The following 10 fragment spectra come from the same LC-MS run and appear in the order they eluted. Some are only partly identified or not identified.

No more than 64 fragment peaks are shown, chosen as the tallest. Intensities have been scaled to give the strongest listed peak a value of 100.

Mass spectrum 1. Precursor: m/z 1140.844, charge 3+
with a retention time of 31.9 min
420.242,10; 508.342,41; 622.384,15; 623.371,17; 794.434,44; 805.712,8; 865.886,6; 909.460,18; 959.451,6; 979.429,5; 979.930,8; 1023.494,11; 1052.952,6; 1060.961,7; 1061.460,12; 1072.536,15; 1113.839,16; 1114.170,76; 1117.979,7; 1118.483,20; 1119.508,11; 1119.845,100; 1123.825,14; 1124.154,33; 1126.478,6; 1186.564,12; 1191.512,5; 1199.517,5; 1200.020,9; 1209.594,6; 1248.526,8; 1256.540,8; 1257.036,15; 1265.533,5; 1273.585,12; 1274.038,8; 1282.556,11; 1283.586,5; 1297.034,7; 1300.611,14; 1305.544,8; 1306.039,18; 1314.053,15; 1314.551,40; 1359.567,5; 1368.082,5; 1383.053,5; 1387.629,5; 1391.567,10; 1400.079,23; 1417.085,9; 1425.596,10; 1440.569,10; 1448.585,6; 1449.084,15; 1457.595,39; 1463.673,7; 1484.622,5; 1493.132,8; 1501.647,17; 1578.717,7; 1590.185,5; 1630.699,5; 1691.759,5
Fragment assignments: y2 (508.342); y3 (622.384); y5 (794.434); y6 (909.460); y7 (1023.494); y8 (1186.564); y9 (1300.611); y10 (1463.673); y12 (1691.759); b1 (420.242); b8 (1273.585); b9 (1387.629); b14 2+ (979.429); b15 2+ (1060.961); b16 2+ (1117.979); b17 2+ (1199.517); b18 2+ (1256.540); b19 2+ (1314.053); b21 2+ (1400.079); y9-NH3 (1283.586); b6-CH4SO (959.451); b7-CH4SO (1072.536); b7-NH3 (1119.508); b8-CH4SO (1209.594); b19-NH3 2+ (1305.544); b21-NH3 2+ (1391.567); b22-NH3 2+ (1448.585); b14 2+ isotope (979.930); b15 2+ isotope (1061.460); b17 2+ isotope (1200.020); b18 2+ isotope (1257.036); b19-NH3 2+ isotope (1306.039); b19 2+ isotope (1314.551); b22-NH3 2+ isotope (1449.084)
Top hit: (+304.21)-DNNM(+15.99)NNIHNNNNNNYNYNN(+0.98)GDNGK(+304.21)
ID confidence: very strong, 98%
Intensity explained: 49%
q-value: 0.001
Species: Plasmodium falciparum

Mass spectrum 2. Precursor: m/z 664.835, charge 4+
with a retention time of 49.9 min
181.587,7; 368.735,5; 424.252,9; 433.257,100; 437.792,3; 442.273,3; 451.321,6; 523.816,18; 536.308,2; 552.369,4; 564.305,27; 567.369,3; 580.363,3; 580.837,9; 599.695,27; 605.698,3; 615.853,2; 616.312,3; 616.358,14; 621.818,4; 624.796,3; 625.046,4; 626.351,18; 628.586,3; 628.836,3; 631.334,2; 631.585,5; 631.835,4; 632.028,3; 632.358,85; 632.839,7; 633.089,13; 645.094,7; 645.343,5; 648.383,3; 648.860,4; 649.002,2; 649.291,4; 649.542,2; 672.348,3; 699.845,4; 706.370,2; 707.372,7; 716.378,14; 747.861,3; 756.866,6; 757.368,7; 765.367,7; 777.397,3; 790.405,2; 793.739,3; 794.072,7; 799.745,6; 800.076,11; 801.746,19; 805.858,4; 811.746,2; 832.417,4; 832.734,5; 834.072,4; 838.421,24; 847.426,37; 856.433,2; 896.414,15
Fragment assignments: y1 (451.321); y2 (580.363); y3 2+ (368.735); y4 2+ (433.257); y6 2+ (564.305); y7 2+ (621.818); y10 2+ (805.858); b1 (442.273); b2 2+ (437.792); b4 2+ (523.816); b5 2+ (580.837); b8 2+ (765.367); b10 2+ (896.414); y4-H2O 2+ (424.252); y9-H3PO4 2+ (699.845); b8-H3PO4 2+ (716.378); b10-H3PO4 2+ (847.426)
Top hit: (+304.21)-HK(+304.21)GN(+0.98)NS(+79.97)SDFDEREK(+304.21)
ID confidence: strong, 90%
Intensity explained: 42%
Species: Plasmodium falciparum

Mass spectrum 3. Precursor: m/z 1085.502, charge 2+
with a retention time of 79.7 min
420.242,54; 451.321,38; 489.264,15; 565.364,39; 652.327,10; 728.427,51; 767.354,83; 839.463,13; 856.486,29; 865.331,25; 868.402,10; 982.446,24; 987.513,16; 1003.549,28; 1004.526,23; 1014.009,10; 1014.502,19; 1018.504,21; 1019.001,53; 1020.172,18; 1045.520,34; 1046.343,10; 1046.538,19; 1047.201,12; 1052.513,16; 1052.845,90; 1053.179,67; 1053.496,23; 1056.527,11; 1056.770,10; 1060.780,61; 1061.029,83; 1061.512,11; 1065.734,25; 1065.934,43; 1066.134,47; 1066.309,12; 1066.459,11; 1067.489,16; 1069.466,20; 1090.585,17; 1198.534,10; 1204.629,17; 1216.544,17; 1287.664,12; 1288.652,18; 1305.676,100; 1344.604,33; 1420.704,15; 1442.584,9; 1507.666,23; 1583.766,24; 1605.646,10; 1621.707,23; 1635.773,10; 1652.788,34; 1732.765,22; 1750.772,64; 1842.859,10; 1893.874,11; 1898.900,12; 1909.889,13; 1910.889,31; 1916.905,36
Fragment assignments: y1 (451.321); y2 (565.364); y3 (728.427); y4 (856.486); y5 (1003.549); y6 (1090.585); y7 (1204.629); y8 (1305.676); y9 (1420.704); y10 (1583.766); y11 (1750.772); b1 (420.242); b4 (865.331); b9 (1442.584); b10 (1605.646); y4-NH3 (839.463); y8-H2O (1287.664); y8-NH3 (1288.652); y11-H3PO4 (1652.788); y11-H2O (1732.765); b2-H3PO4 (489.264); b3-H3PO4 (652.327); b4-H3PO4 (767.354); b5-H3PO4 (868.402); b6-H3PO4 (982.446); b8-H3PO4 (1216.544); b9-H3PO4 (1344.604); b10-H3PO4 (1507.666); b11-H3PO4 (1621.707)
Top hit: (+304.21)-N(+0.98)S(+79.97)YDTNSFQYNK(+304.21)
ID confidence: strong, 90%
Intensity explained: 48%
Species: Plasmodium falciparum

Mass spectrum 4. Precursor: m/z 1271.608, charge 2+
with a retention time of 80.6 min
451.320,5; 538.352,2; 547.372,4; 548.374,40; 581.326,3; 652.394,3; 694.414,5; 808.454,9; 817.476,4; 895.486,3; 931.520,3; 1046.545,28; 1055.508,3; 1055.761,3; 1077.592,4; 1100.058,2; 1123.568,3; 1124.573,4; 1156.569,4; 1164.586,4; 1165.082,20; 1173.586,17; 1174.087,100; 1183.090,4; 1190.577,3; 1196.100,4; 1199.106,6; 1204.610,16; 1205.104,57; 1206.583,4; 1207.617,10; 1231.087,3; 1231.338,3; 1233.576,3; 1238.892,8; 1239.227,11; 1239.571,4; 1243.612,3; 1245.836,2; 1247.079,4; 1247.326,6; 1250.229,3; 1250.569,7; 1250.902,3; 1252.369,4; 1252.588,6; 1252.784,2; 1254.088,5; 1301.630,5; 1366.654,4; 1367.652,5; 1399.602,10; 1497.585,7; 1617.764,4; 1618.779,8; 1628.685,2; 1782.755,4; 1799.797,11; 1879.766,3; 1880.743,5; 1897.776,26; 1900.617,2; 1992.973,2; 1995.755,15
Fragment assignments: y1 (451.320); y2 (538.352); y3 (652.394); y5 (895.486); y7 (1123.568); y9 (1366.654); b2 (581.326); b3 (694.414); b4 (808.454); b7-H3PO4 (1077.592); y7 isotope (1124.573); y9 isotope (1367.652)
Top hit: (+304.21)-EFLNS(+79.97)SINENNNENSK(+304.21) as its M+1 isotope
ID confidence: weak, 45%
Also possible: (+304.21)-EFLNSS(+79.97)INENNNENSK(+304.21) as its M+1 isotope, weak, 40%
Species: Plasmodium falciparum

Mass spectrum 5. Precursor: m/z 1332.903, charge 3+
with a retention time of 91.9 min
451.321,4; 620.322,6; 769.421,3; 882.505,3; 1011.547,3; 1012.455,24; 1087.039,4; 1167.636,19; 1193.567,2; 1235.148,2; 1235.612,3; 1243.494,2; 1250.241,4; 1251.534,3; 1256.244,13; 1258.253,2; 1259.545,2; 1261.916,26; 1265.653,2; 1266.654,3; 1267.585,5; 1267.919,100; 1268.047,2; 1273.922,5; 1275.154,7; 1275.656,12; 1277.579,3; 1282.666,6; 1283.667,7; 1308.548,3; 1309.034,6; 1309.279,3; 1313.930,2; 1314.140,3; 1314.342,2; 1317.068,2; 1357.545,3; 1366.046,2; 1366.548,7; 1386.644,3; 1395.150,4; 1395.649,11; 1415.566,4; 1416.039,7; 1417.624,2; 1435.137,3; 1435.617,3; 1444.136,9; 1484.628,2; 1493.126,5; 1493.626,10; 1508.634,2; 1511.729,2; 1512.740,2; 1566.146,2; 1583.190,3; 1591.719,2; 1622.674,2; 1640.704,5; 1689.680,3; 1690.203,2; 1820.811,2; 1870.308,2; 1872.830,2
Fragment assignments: y1 (451.321); y4 (769.421); y5 (882.505); y6 (1011.547); y8 (1167.636); y9 (1282.666); y11 (1511.729); y16 2+ (1087.039); y23 2+ (1493.126); b3 (620.322); b6 (1012.455); y19-H3PO4 2+ (1193.567); y23-H3PO4 2+ (1444.136); y25-H3PO4 2+ (1583.190); b20-H3PO4 2+ (1309.034); b21-H3PO4 2+ (1366.548); y9 isotope (1283.667); y23 2+ isotope (1493.626); y11 isotope (1512.740)
Top hit: (+304.21)-AEDNYDGYNS(+79.97)S(+79.97)GSRYN(+0.98)NINDDGVELC(+57.02)GTK(+304.21)
ID confidence: weak, 45%
Also possible: (+304.21)-AEDNYDGYNS(+79.97)S(+79.97)GSRYNN(+0.98)INDDGVELC(+57.02)GTK(+304.21), very weak, 30%; (+304.21)-AEDNYDGYNS(+79.97)S(+79.97)GSRYNNIN(+0.98)DDGVELC(+57.02)GTK(+304.21), very weak, 10%; another sequence or form, very weak, 15%
Species: Plasmodium falciparum

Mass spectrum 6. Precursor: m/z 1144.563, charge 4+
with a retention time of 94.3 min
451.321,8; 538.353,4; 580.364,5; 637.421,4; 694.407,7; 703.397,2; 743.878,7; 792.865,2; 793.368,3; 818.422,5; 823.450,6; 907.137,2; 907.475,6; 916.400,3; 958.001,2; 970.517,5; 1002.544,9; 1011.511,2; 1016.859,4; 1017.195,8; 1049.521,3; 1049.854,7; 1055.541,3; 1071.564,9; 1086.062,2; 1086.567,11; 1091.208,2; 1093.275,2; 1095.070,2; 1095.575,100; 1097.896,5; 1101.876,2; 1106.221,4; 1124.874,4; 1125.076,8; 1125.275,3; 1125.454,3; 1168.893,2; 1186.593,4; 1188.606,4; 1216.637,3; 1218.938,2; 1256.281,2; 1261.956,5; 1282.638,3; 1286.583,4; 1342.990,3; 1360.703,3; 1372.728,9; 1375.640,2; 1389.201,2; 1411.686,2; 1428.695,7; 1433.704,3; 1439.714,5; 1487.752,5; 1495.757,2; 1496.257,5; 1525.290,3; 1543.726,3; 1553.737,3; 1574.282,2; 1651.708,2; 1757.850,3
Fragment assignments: y1 (451.321); y2 (580.364); y3 (694.407); y4 (823.450); y5 (970.517); y6 (1071.564); y7 (1186.593); y9 (1428.695); y10 (1543.726); y12 (1757.850); y18 2+ (1389.201); y19 2+ (1439.714); y20 2+ (1496.257); b10 2+ (792.865); b20 3+ (1011.511); b21 2+ (1574.282); b21 3+ (1049.854); b24 3+ (1168.893); b29 3+ (1375.640); y9-NH3 (1411.686); y20-NH3 2+ (1487.752); b10-H3PO4 2+ (743.878); b14-H3PO4 2+ (958.001); b18-H3PO4 2+ (1360.703); b21-H3PO4 2+ (1525.290); b10 2+ isotope (793.368)
Top hit: (+304.21)-VREIEES(+79.97)QNDITN(+0.98)VK(+304.21)EEDTIDNQDTFENEK(+304.21)
ID confidence: moderate, 80%
Also possible: (+304.21)-VREIEES(+79.97)QNDITNVK(+304.21)EEDTIDNQDTFENEK(+304.21) as its M+1 isotope, very weak, 5%; another sequence or form, very weak, 15%
Species: Plasmodium falciparum

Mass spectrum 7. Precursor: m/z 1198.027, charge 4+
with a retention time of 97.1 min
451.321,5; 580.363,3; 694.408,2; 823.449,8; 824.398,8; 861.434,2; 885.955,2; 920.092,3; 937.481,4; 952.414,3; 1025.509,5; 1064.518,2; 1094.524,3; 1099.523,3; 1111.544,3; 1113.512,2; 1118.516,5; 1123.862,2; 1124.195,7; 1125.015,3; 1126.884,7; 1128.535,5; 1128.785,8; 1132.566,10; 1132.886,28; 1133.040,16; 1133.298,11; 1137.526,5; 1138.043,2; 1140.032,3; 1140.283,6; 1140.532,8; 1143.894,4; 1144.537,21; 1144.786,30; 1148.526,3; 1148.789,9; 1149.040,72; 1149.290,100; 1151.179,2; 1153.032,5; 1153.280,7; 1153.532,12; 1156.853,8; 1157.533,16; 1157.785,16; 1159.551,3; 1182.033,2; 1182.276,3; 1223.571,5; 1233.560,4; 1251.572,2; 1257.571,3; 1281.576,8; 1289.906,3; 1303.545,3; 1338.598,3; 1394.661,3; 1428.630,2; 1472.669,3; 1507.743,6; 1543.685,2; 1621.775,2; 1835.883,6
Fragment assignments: y1 (451.321); y2 (580.363); y3 (694.408); y4 (823.449); y6 (1025.509); y13 2+ (1113.512); b5 (824.398); b6 (937.481); b9 (1281.576); b10 (1394.661); b11 (1507.743); b12 (1621.775); b14 (1835.883); b17 2+ (1125.015); y7-H3PO4 (1094.524); y8-H3PO4 (1223.571); y8-H2O (1303.545); y9-H3PO4 (1338.598); y10-H3PO4 2+ (885.955); y13-H3PO4 2+ (1064.518)
Top hit: (+304.21)-SETSDINDDLINVDM(+15.99)HEFS(+79.97)NNEK(+304.21)DES(+79.97)SDENEK(+304.21) as its M+1 isotope
ID confidence: strong, 90%
Also possible: (+304.21)-SETSDINDDLINVDM(+15.99)HEFS(+79.97)NNEK(+304.21)DESS(+79.97)DENEK(+304.21) as its M+1 isotope, very weak, 5%
Intensity explained: 16%
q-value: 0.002
Species: Plasmodium falciparum

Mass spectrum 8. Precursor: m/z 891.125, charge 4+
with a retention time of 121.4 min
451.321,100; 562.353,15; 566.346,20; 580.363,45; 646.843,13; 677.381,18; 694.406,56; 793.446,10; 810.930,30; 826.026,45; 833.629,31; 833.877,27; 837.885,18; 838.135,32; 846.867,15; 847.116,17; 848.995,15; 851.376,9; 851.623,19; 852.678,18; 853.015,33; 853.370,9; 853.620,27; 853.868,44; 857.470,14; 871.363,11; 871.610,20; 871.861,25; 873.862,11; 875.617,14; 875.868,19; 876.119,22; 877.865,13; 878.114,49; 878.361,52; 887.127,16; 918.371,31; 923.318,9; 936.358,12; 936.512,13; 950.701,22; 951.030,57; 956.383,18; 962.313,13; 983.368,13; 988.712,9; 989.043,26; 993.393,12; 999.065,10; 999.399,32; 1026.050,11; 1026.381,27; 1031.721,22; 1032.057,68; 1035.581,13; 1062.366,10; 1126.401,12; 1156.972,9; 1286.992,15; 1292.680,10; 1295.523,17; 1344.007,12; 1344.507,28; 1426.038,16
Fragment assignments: y1 (451.321); y2 (580.363); b3 (694.406); b4 (857.470); y2-H2O (562.353); y3-NH3 (677.381); y16-H2O 2+ (1286.992); y17-H2O 2+ (1344.007); y17-NH3 2+ (1344.507); y18-NH3 2+ (1426.038)
Top hit: (+304.21)-FLEYNFS(+79.97)VT(+79.97)IM(+15.99)DY(+79.97)S(+79.97)C(+57.02)FPINEK(+304.21)
ID confidence: very weak, 25%
Also possible: (+304.21)-FLEY(+79.97)NFS(+79.97)VT(+79.97)IM(+15.99)DYS(+79.97)C(+57.02)FPINEK(+304.21), very weak, 15%; (+304.21)-FLEY(+79.97)NFS(+79.97)VTIM(+15.99)DY(+79.97)S(+79.97)C(+57.02)FPINEK(+304.21), very weak, 10%; another sequence or form, weak, 50%

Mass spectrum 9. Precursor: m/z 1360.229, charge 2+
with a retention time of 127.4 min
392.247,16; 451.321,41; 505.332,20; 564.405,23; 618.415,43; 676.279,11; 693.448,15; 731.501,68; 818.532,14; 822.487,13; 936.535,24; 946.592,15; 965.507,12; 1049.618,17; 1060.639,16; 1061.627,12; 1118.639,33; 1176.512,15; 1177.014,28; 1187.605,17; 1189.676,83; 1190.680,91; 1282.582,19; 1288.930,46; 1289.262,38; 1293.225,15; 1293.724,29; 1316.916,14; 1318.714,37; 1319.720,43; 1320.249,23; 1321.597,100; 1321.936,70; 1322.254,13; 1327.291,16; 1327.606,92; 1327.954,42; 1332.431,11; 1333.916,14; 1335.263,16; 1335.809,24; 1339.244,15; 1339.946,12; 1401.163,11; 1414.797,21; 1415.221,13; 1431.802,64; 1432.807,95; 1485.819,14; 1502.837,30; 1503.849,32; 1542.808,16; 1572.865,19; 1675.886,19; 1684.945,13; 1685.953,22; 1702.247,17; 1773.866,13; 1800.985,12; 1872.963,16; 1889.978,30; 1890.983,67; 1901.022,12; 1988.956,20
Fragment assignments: y1 (451.321); y2 (564.405); y3 (693.448); y4 (822.487); y5 (936.535); y6 (1049.618); b1 (392.247); b2 (505.332); b3 (618.415); b4 (731.501); b5 (818.532); b6 (946.592); b7 (1060.639); b8 (1189.676); b9 (1318.714); b10 (1431.802); b11 (1502.837); y7-H3PO4 (1118.639); y14-H3PO4 (1889.978); b11-NH3 (1485.819); b13-H3PO4 (1684.945); b8 isotope (1190.680); b9 isotope (1319.720); b10 isotope (1432.807); b11 isotope (1503.849); b13-H3PO4 isotope (1685.953); y14-H3PO4 isotope (1890.983)
Top hit: (+304.21)-SILISQNEEIAS(+79.97)LNEELK(+304.21) as its M+1 isotope
ID confidence: very strong, 98%
Intensity explained: 52%
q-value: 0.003
Species: Plasmodium falciparum

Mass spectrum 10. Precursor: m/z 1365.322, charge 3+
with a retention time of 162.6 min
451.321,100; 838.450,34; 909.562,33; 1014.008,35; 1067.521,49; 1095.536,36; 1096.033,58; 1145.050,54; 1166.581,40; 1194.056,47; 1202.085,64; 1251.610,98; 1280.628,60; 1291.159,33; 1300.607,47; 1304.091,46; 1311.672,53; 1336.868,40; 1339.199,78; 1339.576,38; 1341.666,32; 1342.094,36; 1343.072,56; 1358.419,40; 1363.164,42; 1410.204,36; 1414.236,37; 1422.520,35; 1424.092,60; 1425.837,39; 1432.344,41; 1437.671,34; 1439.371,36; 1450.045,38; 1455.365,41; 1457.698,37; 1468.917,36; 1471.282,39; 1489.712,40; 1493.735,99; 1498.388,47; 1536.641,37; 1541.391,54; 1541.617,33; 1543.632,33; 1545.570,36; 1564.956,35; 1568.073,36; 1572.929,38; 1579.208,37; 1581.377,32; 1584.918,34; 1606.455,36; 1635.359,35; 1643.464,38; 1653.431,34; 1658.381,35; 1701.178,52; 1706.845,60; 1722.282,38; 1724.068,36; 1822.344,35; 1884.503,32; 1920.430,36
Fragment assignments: y1 (451.321); y4 (838.450); y6 (1067.521); y7 (1166.581); y8 (1280.628); y10 (1493.735); y12 (1706.845); b3 (909.562); b15 2+ (1194.056); b17 2+ (1300.607); b13-H3PO4 2+ (1014.008); b14-H3PO4 2+ (1095.536); b15-H3PO4 2+ (1145.050); b16-H3PO4 2+ (1202.085); b17-H3PO4 2+ (1251.610); b14-H3PO4 2+ isotope (1096.033)
Top hit: (+304.21)-K(+304.21)GDNTSLS(+79.97)DMEEEYVNVNVNVNDEEEK(+304.21) as its M+1 isotope
ID confidence: weak, 45%
Also possible: (+304.21)-K(+304.21)GDNTS(+79.97)LSDMEEEYVNVNVNVNDEEEK(+304.21) as its M+1 isotope, very weak, 30%; (+304.21)-K(+304.21)GDNT(+79.97)SLSDMEEEYVNVNVNVNDEEEK(+304.21) as its M+1 isotope, very weak, 10%
Species: Plasmodium falciparum

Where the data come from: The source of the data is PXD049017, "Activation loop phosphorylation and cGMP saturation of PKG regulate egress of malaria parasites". Sample: Plasmodium falciparum 3D7. Saponin-lysed schizonts, urea extraction, LysC/trypsin digestion, TMTpro 18-plex labelling, SMOAC (TiO2 and Fe-NTA) phosphopeptide enrichment, high-pH reversed-phase fractionation; nanoLC on 50 cm EASY-Spray column, Orbitrap DDA with HCD MS2 and SPS MS3. Recorded for this sample: strain: 3D7; material: schizonts; treatment: compound 2 for 2 h then washout for 15 min; extract: phosphopeptides (SMOAC TiO2 and Fe-NTA), high pH reversed-phase fraction; tmt mix: PKG-GFP control, pkg T695A and pkg T695E lines (rapamycin treated), 3 biological x 2 technical replicates; fraction: 4. The peptides result from digestion with trypsin. Run on Orbitrap Eclipse, fragmented with CID.